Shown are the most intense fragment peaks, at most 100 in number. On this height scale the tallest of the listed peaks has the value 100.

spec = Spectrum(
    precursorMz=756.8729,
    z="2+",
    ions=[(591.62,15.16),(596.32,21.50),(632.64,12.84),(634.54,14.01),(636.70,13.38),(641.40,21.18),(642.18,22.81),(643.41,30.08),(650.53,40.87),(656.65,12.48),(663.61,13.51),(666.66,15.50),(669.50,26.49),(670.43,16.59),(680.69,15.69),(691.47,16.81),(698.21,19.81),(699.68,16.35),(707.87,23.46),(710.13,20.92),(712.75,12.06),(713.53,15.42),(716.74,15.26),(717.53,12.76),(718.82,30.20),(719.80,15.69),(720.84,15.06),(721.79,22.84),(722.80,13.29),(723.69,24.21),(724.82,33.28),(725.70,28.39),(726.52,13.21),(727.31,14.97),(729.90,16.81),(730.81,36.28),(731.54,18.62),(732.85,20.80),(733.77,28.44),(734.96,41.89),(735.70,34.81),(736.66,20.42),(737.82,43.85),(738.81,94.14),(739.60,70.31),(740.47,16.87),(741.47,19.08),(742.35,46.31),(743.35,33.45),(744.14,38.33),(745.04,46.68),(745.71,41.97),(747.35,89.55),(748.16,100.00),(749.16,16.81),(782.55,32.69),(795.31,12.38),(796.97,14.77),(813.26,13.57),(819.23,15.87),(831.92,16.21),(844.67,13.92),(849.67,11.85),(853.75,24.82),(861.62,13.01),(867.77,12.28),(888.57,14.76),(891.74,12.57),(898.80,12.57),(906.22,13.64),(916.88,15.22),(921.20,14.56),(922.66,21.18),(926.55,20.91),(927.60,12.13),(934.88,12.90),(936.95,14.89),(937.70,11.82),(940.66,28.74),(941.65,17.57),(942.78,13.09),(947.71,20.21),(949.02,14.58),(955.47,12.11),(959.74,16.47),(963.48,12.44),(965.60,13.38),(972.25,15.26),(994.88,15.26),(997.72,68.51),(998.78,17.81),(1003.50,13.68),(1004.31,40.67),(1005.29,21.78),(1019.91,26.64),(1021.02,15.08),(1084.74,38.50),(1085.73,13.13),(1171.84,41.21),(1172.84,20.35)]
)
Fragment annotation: 650.53 is y12^2, 669.50 is y5, 713.53 is b8-H2O, 731.54 is b8, 748.16 is precursor-H2O^2, 782.55 is y6, 844.67 is b9, 940.66 is y8, 997.72 is y9, 998.78 is y9+i, 1084.74 is y10, 1085.73 is y10+i, 1171.84 is y11, 1172.84 is y11+i
First choice: VNQSSGSAIDM[Oxidation]FIK (almost certain)
PTMs: oxidation on M11 | Molecular formula: C64H105N17O23S | Theoretical neutral mass: 1511.7290 Da | Precursor error: +1.5 ppm | Explained intensity: 20% | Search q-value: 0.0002 | Precursor neutral mass: 1511.731 Da

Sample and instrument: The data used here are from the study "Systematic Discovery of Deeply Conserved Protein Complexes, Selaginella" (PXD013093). This sample is of Selaginella moellendorffii origin. Sample details: run type: fraction series; material: green tissue; extract: native protein extract, size exclusion chromatography; fraction: SEC fraction 23. The protease here was trypsin. Instrument used: Orbitrap Fusion Lumos. The fragment scans are low resolution (about ±0.5 m/z).